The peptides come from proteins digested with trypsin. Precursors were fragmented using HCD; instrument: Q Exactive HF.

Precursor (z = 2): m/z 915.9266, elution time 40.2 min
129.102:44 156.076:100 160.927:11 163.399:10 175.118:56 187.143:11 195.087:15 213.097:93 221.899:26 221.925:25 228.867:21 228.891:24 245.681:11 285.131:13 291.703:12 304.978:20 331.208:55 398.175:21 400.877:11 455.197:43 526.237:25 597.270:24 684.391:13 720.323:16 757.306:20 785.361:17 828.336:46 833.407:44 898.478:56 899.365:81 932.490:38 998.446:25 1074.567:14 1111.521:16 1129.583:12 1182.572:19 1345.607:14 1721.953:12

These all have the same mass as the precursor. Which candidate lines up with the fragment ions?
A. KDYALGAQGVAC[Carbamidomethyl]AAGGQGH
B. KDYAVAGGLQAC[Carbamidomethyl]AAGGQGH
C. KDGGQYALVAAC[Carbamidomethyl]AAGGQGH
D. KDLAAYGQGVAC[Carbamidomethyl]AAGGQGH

Choose C, KDGGQYALVAAC[Carbamidomethyl]AAGGQGH. b and y ions matched to peaks: 9 for A, 9 for B, 17 for C and 9 for D.

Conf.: 0.99
Peak labels: 156.076: y1, 213.097: y2, 899.365: y10, 828.336: y9, 833.407: b8, 455.197: y5, 932.490: b9, 526.237: y6, 998.446: y11, 597.270: y7, 398.175: y4, 757.306: y8, 1182.572: y13, 720.323: b7, 1111.521: y12, 195.087: y2-H2O, 1345.607: y14, 1074.567: b11